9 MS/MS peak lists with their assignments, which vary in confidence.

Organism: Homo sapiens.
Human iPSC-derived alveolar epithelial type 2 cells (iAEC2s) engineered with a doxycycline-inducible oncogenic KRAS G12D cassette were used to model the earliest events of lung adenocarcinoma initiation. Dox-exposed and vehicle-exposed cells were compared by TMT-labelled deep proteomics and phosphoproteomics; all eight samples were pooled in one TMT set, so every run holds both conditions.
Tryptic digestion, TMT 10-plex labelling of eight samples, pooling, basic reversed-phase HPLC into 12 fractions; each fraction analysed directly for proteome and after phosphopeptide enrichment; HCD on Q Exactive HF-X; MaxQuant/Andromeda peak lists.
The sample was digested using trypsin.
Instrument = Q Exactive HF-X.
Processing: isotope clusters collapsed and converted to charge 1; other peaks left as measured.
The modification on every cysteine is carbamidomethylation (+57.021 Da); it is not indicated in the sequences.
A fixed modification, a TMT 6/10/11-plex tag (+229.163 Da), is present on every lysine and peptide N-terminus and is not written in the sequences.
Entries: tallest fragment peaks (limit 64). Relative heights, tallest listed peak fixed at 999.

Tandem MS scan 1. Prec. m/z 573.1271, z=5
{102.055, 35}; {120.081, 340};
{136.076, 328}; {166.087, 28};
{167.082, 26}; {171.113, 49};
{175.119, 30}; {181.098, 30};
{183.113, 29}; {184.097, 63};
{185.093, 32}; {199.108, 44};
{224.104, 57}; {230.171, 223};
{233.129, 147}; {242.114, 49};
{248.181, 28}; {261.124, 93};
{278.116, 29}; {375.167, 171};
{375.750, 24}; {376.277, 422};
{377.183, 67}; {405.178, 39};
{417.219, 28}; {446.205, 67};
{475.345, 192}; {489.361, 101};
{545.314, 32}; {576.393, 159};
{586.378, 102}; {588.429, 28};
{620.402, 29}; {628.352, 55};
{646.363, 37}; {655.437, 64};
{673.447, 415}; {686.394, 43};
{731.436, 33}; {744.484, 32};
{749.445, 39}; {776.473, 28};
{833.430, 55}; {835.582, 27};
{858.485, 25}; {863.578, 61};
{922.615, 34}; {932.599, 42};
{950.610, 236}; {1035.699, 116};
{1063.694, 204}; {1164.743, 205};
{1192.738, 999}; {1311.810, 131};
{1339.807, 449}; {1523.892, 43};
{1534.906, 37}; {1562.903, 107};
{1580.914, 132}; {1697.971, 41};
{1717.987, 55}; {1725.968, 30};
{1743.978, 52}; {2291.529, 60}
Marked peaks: 376.277 -> y1+ +K, 475.345 -> y2+ +V, 576.393 -> y3+ +T, 673.447 -> y4+ +P, 744.484 -> y5+ +A, 375.750 -> b2++ +YK, 863.578 -> b3+ +L, 950.610 -> b4+ +S, 1063.694 -> b5+ +L, 1192.738 -> b6+ +E, 1339.807 -> b7+ +F, 1523.892 -> b9+ +PS, 1580.914 -> b10+ +G, 1743.978 -> b11+ +Y, 655.437 -> y4-H2O+, 932.599 -> b4-H2O+, 1562.903 -> b10-H2O+, 1725.968 -> b11-H2O+, 835.582 -> a3+, 922.615 -> a4+, 1035.699 -> a5+, 1164.743 -> a6+, 1311.810 -> a7+, 167.082 -> int. PS-H2O, 171.113 -> int. PT-CO, 181.098 -> int. PT-H2O, 185.093 -> int. PS, 199.108 -> int. PT, 224.104 -> int. PSG-H2O, 233.129 -> int. YP-CO, 242.114 -> int. PSG, 261.124 -> int. YP, 278.116 -> int. YN, 375.167 -> int. PYN, 405.178 -> int. PSGY, 446.205 -> int. PYNA, 102.055 -> imm(E), 120.081 -> imm(F), 136.076 -> imm(Y), 230.171 -> tag ion
Interpretation: YKLSLEFPSGYPYNAPTVK - very high, 99%
PTMs: only the fixed ones
Precursor mass error: +0.3 ppm
Backbone bonds with an ion: 14 of 18

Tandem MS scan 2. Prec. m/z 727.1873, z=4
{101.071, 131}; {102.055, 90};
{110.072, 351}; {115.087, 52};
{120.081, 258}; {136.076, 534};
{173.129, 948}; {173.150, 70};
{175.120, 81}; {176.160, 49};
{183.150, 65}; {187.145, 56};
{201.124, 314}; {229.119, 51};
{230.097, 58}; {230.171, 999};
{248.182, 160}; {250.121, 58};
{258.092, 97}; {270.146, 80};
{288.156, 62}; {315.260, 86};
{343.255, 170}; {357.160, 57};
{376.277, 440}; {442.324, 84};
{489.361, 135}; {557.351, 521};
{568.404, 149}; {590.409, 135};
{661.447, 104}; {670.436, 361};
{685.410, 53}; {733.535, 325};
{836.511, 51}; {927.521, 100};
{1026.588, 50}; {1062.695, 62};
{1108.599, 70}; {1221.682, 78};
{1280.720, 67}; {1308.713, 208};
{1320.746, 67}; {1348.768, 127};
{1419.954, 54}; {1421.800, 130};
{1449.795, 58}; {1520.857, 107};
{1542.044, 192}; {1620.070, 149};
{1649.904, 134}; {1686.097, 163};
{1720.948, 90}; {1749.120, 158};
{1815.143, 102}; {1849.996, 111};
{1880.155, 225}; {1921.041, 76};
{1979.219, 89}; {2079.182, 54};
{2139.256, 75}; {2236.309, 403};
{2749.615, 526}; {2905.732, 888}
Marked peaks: 376.277 -> y1+ +K, 733.535 -> y2+ +K, 1062.695 -> y5+ +TID, 1419.954 -> y6+ +K, 1620.070 -> y8+ +SL, 1749.120 -> y9+ +E, 1880.155 -> y10+ +M, 1979.219 -> y11+ +V, 2139.256 -> y12+ +C, 2236.309 -> y13+ +P, 343.255 -> b1+ +L, 442.324 -> b2+ +V, 557.351 -> b3+ +D, 670.436 -> b4+ +L, 927.521 -> b6+ +PC, 1026.588 -> b7+ +V, 315.260 -> a1+, 2905.732 -> p+, 357.160 -> int. PCV, 102.055 -> imm(E), 230.171 -> tag ion
Interpretation: LVDLPCVMESLKTIDKK - very high, 99%
PTMs: only the fixed ones
Precursor mass error: -0.1 ppm
Backbone bonds with an ion: 13 of 16

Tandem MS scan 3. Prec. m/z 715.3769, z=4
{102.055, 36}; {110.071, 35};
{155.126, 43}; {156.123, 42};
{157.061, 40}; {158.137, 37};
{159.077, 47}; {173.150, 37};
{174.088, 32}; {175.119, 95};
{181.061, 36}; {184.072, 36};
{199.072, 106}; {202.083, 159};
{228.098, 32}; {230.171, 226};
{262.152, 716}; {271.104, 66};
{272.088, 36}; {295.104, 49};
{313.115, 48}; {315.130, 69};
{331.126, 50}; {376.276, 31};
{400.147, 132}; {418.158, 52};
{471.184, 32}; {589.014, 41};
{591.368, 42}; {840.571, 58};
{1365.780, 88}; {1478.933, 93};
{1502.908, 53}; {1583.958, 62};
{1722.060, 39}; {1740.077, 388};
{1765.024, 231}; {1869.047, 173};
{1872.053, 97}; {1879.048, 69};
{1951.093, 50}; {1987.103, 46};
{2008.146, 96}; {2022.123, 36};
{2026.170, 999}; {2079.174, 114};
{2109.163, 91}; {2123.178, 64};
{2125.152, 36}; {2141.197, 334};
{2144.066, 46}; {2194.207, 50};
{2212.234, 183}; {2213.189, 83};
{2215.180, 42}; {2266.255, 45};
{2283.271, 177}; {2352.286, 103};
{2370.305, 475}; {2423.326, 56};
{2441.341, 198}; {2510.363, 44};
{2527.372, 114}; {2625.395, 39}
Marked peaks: no assignments
Interpretation: unknown

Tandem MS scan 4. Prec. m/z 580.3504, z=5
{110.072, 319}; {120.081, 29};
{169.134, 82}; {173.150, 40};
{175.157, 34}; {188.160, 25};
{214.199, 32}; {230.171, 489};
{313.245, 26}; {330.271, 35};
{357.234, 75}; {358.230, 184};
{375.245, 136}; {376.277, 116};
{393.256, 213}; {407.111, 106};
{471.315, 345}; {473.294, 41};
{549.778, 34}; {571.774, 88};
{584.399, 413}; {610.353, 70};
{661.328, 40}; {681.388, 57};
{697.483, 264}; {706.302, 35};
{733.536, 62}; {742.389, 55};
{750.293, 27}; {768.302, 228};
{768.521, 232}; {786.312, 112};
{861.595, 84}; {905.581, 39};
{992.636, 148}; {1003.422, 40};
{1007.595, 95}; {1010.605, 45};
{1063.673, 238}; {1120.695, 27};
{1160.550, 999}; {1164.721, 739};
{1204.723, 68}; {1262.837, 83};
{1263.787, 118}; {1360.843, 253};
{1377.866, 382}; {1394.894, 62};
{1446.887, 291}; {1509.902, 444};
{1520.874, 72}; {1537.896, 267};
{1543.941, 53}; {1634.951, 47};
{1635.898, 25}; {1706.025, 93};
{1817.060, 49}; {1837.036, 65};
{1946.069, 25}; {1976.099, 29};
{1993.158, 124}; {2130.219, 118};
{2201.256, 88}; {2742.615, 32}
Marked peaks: 376.277 -> y1+ +K, 733.536 -> y2+ +K, 861.595 -> y3+ +Q, 992.636 -> y4+ +M, 1063.673 -> y5+ +A, 1164.721 -> y6+ +T, 1263.787 -> y7+ +V, 1360.843 -> y8+ +P, 1520.874 -> y9+ +C, 1635.898 -> y10+ +D, 1993.158 -> y11+ +K, 2130.219 -> y12+ +H, 2201.256 -> y13+ +A, 358.230 -> b1+ +Q, 471.315 -> b2+ +L, 584.399 -> b3+ +L, 697.483 -> b4+ +L, 768.521 -> b5+ +A, 905.581 -> b6+ +H, 1262.837 -> b7+ +K, 1377.866 -> b8+ +D, 1537.896 -> b9+ +C, 1634.951 -> b10+ +P, 1817.060 -> b12-H2O+, 1509.902 -> a9+, 473.294 -> int. KD, 610.353 -> int. HKD, 681.388 -> int. AHKD, 110.072 -> imm(H), 230.171 -> tag ion
Interpretation: QLLLAHKDCPVTAMQKK - very high, 99%
PTMs: only the fixed ones
Precursor mass error: -0.3 ppm
Backbone bonds with an ion: 16 of 16

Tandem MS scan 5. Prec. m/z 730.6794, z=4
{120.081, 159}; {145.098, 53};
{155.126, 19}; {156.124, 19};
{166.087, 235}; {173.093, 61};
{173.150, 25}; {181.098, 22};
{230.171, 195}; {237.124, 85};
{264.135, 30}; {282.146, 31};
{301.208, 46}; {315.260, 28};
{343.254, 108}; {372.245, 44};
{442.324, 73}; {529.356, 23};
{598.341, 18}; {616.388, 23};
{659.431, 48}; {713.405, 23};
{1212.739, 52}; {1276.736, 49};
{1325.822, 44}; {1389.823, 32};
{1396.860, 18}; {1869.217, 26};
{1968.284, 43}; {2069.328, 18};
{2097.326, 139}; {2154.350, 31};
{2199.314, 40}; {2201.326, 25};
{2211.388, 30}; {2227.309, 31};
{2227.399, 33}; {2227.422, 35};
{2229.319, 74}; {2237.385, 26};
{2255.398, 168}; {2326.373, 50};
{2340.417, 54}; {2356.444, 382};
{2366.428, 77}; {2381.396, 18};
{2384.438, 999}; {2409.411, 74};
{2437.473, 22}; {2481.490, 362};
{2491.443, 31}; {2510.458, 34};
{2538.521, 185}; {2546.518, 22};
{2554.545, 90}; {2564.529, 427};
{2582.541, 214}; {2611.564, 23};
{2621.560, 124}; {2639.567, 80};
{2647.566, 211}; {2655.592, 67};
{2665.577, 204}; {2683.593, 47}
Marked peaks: no assignments
Interpretation: no peptide assigned

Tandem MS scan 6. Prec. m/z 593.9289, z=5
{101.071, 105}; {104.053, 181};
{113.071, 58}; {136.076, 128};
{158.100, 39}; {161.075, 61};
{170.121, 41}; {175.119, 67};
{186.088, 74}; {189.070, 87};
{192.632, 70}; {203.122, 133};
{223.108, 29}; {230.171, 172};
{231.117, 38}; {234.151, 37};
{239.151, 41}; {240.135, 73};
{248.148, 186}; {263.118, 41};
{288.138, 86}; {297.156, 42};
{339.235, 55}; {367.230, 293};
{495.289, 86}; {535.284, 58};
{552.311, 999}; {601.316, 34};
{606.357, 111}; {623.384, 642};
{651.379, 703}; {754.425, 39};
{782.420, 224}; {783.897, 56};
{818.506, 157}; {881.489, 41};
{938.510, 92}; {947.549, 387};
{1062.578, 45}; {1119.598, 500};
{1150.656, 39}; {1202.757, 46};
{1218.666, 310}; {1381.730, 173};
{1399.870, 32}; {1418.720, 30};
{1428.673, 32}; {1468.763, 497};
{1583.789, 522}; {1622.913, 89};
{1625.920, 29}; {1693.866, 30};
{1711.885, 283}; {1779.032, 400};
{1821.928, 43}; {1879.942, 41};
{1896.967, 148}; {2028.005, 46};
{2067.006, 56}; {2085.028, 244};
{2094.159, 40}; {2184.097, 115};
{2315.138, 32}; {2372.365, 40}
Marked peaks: 175.119 -> y1+ +R, 1150.656 -> y8+, 2094.159 -> y15+, 601.316 -> b3+ +NQE, 101.071 -> imm(Q), 104.053 -> imm(M), 230.171 -> tag ion
Interpretation: NQEASLGMKTPEAPAHSEKPR - very low, 25%

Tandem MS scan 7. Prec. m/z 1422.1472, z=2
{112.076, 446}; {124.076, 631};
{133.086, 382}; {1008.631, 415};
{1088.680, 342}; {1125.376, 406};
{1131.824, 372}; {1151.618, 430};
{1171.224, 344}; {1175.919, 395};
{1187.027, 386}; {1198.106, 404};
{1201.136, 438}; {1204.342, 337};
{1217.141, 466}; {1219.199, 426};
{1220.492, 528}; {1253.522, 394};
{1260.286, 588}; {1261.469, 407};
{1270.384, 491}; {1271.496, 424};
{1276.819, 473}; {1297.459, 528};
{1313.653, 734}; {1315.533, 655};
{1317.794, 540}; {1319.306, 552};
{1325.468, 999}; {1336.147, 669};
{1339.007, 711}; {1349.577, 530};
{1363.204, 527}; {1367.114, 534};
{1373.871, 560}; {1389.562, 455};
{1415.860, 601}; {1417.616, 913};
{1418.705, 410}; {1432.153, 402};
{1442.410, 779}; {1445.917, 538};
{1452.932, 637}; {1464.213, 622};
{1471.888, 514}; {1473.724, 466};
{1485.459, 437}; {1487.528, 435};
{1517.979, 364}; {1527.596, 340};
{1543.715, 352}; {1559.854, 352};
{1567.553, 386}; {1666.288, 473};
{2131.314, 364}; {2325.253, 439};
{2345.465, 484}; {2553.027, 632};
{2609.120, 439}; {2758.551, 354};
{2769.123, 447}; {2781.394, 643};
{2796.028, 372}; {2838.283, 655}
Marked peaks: no assignments
Interpretation: unknown

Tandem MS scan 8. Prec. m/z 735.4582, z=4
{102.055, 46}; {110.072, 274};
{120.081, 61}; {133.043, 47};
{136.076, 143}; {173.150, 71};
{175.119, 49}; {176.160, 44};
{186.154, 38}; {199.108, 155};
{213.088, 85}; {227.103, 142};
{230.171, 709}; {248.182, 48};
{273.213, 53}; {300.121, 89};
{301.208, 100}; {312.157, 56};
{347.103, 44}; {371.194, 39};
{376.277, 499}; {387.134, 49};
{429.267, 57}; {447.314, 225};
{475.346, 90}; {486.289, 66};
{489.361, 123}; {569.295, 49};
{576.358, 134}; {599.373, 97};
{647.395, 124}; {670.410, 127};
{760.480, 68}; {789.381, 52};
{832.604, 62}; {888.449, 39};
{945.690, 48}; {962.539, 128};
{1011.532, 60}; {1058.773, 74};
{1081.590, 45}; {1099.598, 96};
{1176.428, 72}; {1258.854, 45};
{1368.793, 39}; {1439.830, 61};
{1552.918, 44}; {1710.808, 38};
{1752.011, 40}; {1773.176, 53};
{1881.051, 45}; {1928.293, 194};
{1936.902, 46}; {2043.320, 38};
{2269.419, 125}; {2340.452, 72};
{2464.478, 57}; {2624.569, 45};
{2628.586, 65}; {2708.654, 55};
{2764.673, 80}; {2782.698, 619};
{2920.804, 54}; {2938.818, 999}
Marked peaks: 376.277 -> y1+ +K, 475.346 -> y2+ +V, 832.604 -> y3+ +K, 945.690 -> y4+ +L, 1058.773 -> y5+ +L, 1258.854 -> y7+ +AE, 1928.293 -> y11+, 2043.320 -> y12+ +D, 2269.419 -> y14+ +PE, 2340.452 -> y15+ +A, 301.208 -> b1+ +A, 429.267 -> b2+ +Q, 486.289 -> b3+ +G, 599.373 -> b4+ +I, 670.410 -> b5+ +A, 1011.532 -> b8+ +PED, 1368.793 -> b9+ +K, 1439.830 -> b10+ +A, 1552.918 -> b11+ +I, 1752.011 -> b13+ +QA, 1881.051 -> b14+ +E, 2464.478 -> b17+ +LLK, 273.213 -> a1+, 2938.818 -> p+, 102.055 -> imm(E), 230.171 -> tag ion
Interpretation: AQGIAPEDKAIQAELLKVK - very high, 99%
PTMs: only the fixed ones
Precursor mass error: -0.0 ppm
Backbone bonds with an ion: 17 of 18

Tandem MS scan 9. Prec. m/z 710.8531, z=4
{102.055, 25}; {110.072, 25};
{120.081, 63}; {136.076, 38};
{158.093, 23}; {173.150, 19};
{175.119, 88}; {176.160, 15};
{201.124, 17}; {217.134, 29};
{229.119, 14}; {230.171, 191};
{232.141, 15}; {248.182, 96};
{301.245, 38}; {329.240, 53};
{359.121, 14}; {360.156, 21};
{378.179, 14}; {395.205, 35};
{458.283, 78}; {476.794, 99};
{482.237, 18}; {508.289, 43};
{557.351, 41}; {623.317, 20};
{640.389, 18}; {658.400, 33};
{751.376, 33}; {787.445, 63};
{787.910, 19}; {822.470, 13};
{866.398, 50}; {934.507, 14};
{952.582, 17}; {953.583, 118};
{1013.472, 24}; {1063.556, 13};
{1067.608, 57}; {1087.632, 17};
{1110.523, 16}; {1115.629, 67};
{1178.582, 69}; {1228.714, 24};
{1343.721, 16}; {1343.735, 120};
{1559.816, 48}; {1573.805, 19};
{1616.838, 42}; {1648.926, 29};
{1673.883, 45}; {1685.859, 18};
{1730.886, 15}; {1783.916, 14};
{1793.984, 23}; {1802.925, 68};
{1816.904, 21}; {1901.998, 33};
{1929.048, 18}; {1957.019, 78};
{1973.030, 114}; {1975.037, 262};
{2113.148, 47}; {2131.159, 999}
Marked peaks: no assignments
Interpretation: not identified